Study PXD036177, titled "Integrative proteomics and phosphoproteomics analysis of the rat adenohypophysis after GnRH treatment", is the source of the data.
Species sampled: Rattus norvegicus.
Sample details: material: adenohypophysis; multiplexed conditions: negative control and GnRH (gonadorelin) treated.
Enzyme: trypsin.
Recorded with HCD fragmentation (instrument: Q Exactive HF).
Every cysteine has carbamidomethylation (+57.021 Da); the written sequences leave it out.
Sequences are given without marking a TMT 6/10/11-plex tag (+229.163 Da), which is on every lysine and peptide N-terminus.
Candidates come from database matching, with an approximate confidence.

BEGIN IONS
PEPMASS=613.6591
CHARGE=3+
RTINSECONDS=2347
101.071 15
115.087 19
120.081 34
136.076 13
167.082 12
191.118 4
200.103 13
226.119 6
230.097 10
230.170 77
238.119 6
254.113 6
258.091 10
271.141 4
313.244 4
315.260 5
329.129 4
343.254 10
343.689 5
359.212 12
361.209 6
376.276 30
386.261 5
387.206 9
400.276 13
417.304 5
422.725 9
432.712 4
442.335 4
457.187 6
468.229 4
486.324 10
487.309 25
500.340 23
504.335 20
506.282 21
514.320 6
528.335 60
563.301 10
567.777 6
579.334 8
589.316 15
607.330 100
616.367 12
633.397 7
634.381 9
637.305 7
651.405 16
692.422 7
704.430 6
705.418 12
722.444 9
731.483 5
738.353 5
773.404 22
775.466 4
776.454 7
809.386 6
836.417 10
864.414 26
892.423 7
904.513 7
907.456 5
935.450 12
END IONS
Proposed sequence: unassigned